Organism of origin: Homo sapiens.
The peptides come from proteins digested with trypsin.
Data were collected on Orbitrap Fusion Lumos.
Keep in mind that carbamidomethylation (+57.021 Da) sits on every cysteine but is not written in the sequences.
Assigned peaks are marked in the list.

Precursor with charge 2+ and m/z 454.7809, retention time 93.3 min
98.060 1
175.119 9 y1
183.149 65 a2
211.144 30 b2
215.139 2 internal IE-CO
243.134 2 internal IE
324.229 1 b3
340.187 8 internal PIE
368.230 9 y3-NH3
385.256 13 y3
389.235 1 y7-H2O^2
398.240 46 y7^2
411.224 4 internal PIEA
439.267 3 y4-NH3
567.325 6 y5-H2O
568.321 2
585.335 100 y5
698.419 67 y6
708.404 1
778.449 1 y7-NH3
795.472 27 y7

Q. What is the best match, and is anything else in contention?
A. LPIEAPIR
Match confidence: near certain
Competing matches: none

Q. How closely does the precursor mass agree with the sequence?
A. m/z (calc) = 454.7818; error = -2.0 ppm.

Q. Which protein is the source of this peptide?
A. Cytochrome c oxidase subunit 2 (MT-CO2, P00403), residues 144 to 151.

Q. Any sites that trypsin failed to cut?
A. Missed cleavages: none.

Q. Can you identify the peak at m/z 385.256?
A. That's y3 at m/z 385.256, in other words the last 3 residues (PIR), charge 1+.